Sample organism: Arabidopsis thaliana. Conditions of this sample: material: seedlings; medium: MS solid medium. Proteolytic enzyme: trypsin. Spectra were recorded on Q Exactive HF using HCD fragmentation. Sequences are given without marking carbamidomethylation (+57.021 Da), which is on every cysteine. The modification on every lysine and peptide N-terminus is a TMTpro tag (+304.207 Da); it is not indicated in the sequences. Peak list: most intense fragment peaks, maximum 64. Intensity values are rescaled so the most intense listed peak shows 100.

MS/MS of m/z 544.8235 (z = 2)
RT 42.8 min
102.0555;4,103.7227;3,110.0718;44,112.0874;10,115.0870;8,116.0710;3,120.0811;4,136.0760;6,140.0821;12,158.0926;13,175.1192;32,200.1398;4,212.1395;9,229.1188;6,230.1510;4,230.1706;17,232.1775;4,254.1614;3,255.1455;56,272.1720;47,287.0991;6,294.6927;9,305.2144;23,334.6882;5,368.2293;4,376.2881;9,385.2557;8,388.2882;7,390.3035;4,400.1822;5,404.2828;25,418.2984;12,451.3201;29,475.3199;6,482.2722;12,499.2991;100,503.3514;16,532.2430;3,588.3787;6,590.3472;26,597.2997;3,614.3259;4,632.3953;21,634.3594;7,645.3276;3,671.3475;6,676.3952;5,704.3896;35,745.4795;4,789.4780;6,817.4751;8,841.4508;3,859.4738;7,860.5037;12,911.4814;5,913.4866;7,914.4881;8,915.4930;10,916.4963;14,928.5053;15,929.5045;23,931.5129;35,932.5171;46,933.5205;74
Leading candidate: LGDNLPR - 0.99
Mods: only the fixed ones
Calculated mass: 1087.6310 Da
Error: +1.3 ppm
Share of listed intensity explained: 45%
Bonds covered: 6 of 6
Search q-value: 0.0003
Observed mass: 1087.632 Da
Fragment assignments: y1+ = 175.12 | y2+ = 272.17 | y3+ = 385.26 | y4+ = 499.30 | y5+ = 614.33 | y6+ = 671.35 | b1+ = 418.30 | b2+ = 475.32 | b3+ = 590.35 | b4+ = 704.39 | b5+ = 817.48 | y1-NH3+ = 158.09 | y2-H2O+ = 254.16 | y2-NH3+ = 255.15 | y3-NH3+ = 368.23 | y4-NH3+ = 482.27 | y5-NH3+ = 597.30 | a1+ = 390.30 | a4+ = 676.40 | a5+ = 789.48 | internal-GDN = 287.10 | internal-GDNL = 400.18 | Imm-R-NH3 = 112.09 | whole tag = 305.21